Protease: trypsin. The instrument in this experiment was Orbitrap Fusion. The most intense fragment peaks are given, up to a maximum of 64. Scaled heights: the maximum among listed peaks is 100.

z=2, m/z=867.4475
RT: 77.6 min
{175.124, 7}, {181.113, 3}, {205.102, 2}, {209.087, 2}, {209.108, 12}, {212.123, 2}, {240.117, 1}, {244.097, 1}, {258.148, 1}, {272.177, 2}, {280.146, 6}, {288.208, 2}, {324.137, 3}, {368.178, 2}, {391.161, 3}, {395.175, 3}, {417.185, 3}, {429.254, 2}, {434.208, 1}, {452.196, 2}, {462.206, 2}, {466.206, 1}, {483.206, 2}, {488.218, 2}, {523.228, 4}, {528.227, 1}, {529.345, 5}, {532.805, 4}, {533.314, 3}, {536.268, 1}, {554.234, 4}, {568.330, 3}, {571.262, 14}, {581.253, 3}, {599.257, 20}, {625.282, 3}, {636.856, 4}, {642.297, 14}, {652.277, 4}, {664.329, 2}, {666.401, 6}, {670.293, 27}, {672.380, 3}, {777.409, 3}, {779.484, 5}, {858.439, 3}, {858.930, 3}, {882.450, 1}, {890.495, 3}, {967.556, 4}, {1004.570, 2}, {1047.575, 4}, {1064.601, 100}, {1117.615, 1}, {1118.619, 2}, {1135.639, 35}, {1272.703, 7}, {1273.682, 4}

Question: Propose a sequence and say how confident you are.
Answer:
#1 FGADAHAPGMLHGAILR - very high

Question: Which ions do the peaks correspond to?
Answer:
288.208,y_2
391.161,b_4
462.206,b_5
529.345,y_5
532.805,y_10++
536.268,int PGMLH
568.330,y_11++
571.262,a_6
581.253,b_6-H2O
599.257,b_6
636.856,y_12++
642.297,a_7
652.277,b_7-H2O
666.401,y_6
670.293,b_7
672.380,y_13++
779.484,y_7
858.439,parent-H2O++
858.930,parent-NH3++
967.556,y_9
1047.575,y_10-NH3
1064.601,y_10
1118.619,y_11-NH3
1135.639,y_11
1272.703,y_12

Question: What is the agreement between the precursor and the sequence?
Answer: The computed m/z is 867.4488; the error is therefore -1.6 ppm.